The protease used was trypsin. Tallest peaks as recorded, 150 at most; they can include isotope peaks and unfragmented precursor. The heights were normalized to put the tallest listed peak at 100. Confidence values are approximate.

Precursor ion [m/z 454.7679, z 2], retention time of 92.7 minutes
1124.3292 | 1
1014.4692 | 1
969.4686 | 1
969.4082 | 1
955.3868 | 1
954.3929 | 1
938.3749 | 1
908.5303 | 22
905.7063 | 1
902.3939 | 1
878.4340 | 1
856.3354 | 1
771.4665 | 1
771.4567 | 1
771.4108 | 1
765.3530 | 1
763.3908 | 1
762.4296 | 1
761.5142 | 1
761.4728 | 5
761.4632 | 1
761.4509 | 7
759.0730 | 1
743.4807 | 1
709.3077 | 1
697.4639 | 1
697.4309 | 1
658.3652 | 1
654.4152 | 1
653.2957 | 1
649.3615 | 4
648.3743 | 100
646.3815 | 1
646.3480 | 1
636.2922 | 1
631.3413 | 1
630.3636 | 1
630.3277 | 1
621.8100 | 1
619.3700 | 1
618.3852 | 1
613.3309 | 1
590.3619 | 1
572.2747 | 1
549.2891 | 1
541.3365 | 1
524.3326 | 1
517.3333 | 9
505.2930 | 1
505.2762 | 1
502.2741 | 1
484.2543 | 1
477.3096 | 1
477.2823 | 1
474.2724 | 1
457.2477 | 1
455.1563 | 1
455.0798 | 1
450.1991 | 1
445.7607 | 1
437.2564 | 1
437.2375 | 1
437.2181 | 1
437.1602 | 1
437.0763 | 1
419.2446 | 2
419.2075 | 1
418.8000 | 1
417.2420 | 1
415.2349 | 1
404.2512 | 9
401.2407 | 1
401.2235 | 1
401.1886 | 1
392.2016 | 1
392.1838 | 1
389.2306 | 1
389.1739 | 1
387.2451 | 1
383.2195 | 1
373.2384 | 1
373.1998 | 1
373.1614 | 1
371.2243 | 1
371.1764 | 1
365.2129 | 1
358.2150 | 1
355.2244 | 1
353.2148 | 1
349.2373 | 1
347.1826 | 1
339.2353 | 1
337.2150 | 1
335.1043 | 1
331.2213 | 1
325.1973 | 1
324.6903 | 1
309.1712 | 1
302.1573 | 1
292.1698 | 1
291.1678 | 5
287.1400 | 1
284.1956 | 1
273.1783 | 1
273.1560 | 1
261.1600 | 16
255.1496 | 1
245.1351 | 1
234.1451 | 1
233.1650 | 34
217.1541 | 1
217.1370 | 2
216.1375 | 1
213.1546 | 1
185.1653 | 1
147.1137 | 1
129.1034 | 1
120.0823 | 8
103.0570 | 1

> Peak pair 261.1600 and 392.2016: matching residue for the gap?
Gap 131.0416: methionine (M), residue mass 131.0405.

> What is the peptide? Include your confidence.
  FIMILGSK (0.99)

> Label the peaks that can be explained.
* 120.08 = immonium F
* 129.10 = y(1)-H2O
* 147.11 = y(1)
* 216.14 = y(2)-H2O
* 233.17 = a(2)
* 234.15 = y(2)
* 261.16 = b(2)
* 273.16 = y(3)-H2O
* 284.20 = internal-ILG
* 291.17 = y(3)
* 292.17 = y(3) 13C
* 324.69 = y(6) 2+
* 358.22 = internal-IMI
* 392.20 = b(3)
* 404.25 = y(4)
* 415.23 = internal-MILG
* 445.76 = parent-H2O 2+
* 517.33 = y(5)
* 630.36 = y(6)-H2O
* 631.34 = y(6)-NH3
* 648.37 = y(6)
* 761.45 = y(7)
* 762.43 = b(7)
* 908.53 = parent

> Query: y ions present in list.
y1, y2, y3, y4, y5, y6 and y7.